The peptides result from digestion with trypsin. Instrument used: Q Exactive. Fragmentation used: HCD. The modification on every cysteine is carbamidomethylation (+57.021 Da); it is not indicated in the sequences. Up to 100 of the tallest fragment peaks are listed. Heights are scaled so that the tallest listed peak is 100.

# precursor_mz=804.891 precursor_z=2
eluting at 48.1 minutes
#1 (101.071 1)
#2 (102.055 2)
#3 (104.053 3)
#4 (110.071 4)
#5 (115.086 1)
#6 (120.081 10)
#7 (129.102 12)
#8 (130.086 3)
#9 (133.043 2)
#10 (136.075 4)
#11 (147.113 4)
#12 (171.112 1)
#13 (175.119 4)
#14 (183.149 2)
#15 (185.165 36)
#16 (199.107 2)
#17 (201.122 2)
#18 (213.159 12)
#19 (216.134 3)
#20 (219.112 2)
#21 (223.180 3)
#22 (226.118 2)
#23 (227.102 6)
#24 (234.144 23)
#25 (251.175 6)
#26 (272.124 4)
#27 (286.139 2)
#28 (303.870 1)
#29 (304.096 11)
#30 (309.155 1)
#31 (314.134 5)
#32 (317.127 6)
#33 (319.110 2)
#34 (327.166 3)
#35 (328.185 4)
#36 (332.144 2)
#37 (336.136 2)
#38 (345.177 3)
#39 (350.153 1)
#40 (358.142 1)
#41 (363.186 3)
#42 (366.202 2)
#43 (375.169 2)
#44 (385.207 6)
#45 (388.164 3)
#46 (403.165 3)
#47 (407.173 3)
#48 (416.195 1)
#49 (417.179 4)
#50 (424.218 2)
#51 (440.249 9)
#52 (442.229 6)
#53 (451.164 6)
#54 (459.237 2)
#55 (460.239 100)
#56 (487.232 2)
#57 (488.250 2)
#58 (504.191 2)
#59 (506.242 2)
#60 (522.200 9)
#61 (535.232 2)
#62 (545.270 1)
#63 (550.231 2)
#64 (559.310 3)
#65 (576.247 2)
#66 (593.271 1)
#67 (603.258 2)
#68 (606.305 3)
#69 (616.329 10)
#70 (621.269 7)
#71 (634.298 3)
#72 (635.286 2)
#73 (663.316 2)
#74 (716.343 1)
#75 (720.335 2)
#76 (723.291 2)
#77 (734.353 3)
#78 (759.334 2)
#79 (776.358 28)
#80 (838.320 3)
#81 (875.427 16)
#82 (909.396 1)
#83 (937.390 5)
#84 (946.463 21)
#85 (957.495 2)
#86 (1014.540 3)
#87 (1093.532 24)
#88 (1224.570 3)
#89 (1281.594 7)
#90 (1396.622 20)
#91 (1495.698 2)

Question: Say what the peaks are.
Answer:
460.239,y4
185.165,a2
776.358,y7
1093.532,y10
234.144,y2
946.463,y9
1396.622,y13
875.427,y8
129.102,y1-H2O
213.159,b2
304.096,int DGM
616.329,y6
120.081,immonium F
1281.594,y12
385.207,b4
451.164,int DGMF
317.127,int VCG
442.229,y4-H2O
227.102,int PE
314.134,int PES
272.124,int VDG
147.113,y1
328.185,b3
403.165,int VDGM
104.053,immonium M
407.173,int GMFA
216.134,y2-H2O
734.353,b7
130.086,y1-NH3
363.186,y3
559.310,y5
345.177,y3-H2O
388.164,int AVCG
1224.570,y11
336.136,int GMF
133.043,immonium C(cam)
199.107,int PE-CO
102.055,immonium E
759.334,y7-NH3
663.316,b6
1495.698,y14
219.112,int FA
716.343,b7-H2O
416.195,int VCGV
350.153,int MFA
171.112,int AV

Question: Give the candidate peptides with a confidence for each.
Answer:
#1 IVDGMFAVCGVPESK, 99%

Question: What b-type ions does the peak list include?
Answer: b2, b3, b4, b6 and b7.

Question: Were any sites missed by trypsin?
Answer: No.